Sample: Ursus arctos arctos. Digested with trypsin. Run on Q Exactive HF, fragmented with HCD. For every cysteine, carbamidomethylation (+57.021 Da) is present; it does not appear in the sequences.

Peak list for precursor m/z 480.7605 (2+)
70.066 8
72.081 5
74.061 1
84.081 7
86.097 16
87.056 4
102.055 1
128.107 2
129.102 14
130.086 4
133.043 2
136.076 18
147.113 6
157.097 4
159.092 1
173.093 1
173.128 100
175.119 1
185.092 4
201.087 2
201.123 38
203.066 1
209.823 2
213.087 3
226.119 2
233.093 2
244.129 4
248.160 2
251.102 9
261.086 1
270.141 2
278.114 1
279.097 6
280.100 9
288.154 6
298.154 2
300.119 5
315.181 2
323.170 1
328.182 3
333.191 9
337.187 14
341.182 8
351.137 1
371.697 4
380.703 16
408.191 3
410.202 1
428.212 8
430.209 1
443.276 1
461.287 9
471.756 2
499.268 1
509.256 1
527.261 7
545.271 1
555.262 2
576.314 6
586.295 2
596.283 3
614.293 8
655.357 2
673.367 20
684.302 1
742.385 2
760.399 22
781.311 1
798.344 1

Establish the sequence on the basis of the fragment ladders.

Precursor m/z 480.7605 at 2+ works out to 959.506 Da neutral mass.

For the y series, read from the C-terminus and start from water plus a proton (19.018):
y1 147.113: +128.095 = K
y2 333.191: +186.078 = W
y3 461.287: +128.096 = K
y4 576.314: +115.027 = D
y5 673.367: +97.053 = P
y6 760.399: +87.032 = S
Last y -> MH+ (whole peptide): 200.11 = a gap consistent with L/I + S, or T + V

b ions, from the N-terminus, starting at a proton (1.007):
b2 201.123: +200.116 = a gap consistent with L/I + S, or T + V
b3 288.154: +87.031 = S

Reading, N- to C-terminus: <200.116>SPDKWK (unresolved stretches are given as masses).

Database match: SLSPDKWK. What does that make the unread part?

Gap 200.116 -> SL (200.116)
Its calculated mass is 959.508 Da, and the precursor gives 959.506.

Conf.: high, 99%
Peak annotations:
173.128: a2
201.123: b2
760.399: y6
673.367: y5
380.703: y6++
86.097: immonium L/I
129.102: y1-H2O
337.187: y5++
333.191: y2
461.287: y3
341.182: internal PDK
428.212: internal SPDK
70.066: immonium P
527.261: internal PDKW
84.081: immonium K-NH3
576.314: y4
288.154: b3
147.113: y1
300.119: internal SPD
157.097: internal SP-CO
244.129: internal DK
130.086: y1-NH3
371.697: y6-H2O++
185.092: internal SP
328.182: y5-H2O++
213.087: internal PD
315.181: y2-H2O
742.385: y6-H2O
655.357: y5-H2O
471.756: precursor-H2O++
430.209: internal DKW
443.276: y3-H2O
159.092: immonium W